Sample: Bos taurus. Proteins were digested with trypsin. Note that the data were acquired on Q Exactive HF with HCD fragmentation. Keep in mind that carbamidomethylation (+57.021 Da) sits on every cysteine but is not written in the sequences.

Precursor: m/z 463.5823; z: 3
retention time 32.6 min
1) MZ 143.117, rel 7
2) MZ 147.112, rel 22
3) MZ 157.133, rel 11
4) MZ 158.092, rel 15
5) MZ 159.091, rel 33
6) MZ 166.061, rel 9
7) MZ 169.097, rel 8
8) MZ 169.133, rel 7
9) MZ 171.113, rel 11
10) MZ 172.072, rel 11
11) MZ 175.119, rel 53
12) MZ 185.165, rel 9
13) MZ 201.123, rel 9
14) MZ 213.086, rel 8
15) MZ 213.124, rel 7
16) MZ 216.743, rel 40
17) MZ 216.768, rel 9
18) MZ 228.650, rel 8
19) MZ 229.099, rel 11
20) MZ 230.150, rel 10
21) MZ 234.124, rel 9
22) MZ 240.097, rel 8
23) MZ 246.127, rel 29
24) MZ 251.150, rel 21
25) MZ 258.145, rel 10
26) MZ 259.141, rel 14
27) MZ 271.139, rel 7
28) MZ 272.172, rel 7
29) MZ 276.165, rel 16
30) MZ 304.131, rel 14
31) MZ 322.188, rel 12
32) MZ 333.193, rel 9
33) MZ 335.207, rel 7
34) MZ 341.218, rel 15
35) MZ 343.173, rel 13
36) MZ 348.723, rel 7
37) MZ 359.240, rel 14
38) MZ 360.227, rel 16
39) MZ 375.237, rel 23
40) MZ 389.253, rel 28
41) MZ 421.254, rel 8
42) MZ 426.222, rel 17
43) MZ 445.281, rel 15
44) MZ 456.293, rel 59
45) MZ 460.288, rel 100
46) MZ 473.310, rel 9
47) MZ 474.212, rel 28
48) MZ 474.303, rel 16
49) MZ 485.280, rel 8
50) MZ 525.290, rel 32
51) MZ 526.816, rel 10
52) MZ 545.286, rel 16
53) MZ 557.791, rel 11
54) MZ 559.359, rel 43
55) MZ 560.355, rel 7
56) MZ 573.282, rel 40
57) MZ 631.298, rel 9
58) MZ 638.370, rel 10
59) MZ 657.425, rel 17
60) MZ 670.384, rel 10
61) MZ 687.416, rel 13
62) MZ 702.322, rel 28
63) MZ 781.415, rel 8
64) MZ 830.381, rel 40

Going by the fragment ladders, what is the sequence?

Precursor at m/z 463.5823 and 3+, hence neutral mass 1387.725 Da.

y series, read from the C-terminus, beginning at water plus a proton (19.018):
y1 175.119: +156.101 = R
y2 276.165: +101.046 = T
y3 389.253: +113.088 = L/I
y4 460.288: +71.035 = A
y5 559.359: +99.071 = V
y6 687.416: +128.057 = Q
Delta (MH+ - last y): 701.32 = a gap, left open

The b series is read from the N-terminus and starts from a proton (1.007):
b? 343.173: +342.166 = a gap that could be R + W
b? 474.212: +131.039 = M
b? 573.282: +99.070 = V
b? 702.322: +129.040 = E
b? 830.381: +128.059 = Q

That gives (342.166 Da)MVEQVALTR; these steps do not settle the rest. L = Leu or Ile.

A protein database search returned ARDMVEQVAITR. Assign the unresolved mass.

The gap of 342.166 is ARD, calculated 342.165.
Peptide mass: 1387.724 Da (calculated).

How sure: 0.99
Labelled peaks: 175.119 is y1+ +R, 276.165 is y2+ +T, 389.253 is y3+ +I, 460.288 is y4+ +A, 559.359 is y5+ +V, 687.416 is y6+ +Q, 343.173 is b3+ +ARD, 474.212 is b4+ +M, 573.282 is b5+ +V, 702.322 is b6+ +E, 830.381 is b7+ +Q, 158.092 is y1-NH3+, 259.141 is y2-NH3+, 670.384 is y6-NH3+, 335.207 is y6-H2O++, 229.099 is b4-NH3++, 545.286 is a5+, 143.117 is VA-CO internal, 171.113 is VA internal